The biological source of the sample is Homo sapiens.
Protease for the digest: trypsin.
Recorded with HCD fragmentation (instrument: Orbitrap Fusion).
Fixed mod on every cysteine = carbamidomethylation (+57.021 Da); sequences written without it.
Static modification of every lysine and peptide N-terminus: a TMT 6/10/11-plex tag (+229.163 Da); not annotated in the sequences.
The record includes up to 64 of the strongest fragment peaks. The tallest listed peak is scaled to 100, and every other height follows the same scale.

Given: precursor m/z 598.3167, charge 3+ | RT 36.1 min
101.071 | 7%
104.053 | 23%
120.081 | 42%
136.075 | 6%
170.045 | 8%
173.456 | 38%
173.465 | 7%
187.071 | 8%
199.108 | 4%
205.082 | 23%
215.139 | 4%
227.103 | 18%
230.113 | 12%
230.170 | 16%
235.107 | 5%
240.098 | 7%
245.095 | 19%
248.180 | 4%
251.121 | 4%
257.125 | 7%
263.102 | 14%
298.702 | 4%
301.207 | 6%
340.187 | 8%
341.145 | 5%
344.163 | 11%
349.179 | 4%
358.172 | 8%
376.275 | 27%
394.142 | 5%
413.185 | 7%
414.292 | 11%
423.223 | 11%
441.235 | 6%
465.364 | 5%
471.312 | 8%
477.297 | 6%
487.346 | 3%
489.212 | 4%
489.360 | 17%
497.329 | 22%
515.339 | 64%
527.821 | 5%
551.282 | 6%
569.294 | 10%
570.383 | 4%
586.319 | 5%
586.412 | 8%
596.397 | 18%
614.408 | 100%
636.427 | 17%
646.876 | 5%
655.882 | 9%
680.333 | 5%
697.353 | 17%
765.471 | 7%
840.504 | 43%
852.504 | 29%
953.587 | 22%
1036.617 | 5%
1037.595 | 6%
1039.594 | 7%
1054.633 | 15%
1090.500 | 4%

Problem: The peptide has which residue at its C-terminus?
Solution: Alanine, symbol A.

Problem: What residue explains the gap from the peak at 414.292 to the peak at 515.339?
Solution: The gap amounts to 101.047; the matching residue is threonine (T) at residue mass 101.048.

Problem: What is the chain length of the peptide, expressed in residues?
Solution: 14 residues in total.

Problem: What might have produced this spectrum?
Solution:
- ALTVPELTQQMFDA | 0.99

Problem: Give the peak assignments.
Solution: 205.082 (y2 +DA); 301.207 (b1 +A); 414.292 (b2 +L); 515.339 (b3 +T); 614.408 (b4 +V); 840.504 (b6 +PE); 953.587 (b7 +L); 1054.633 (b8 +T); 187.071 (y2-H2O); 497.329 (b3-H2O); 596.397 (b4-H2O); 1036.617 (b8-H2O); 487.346 (a3); 586.412 (a4); 199.108 (PE-CO internal); 215.139 (LT internal); 227.103 (PE internal); 230.113 (TQ internal); 235.107 (FD-CO internal); 257.125 (QQ internal); 263.102 (FD internal); 340.187 (PEL internal); 358.172 (TQQ internal); 394.142 (MFD internal); 441.235 (PELT internal); 489.212 (TQQM internal); 569.294 (PELTQ internal); 697.353 (PELTQQ internal); 101.071 (imm(Q)); 104.053 (imm(M)); 120.081 (imm(F)); 230.170 (tag ion)

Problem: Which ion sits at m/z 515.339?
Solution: m/z 515.339 is labelled b3, which refers to the first 3 residues (ALT), charge 1+.

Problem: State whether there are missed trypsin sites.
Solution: No missed sites.

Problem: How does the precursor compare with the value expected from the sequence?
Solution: Compared with the calculated m/z (598.3166), the error amounts to +0.2 ppm.

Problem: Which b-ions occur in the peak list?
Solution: b1, b2, b3, b4, b6, b7 and b8.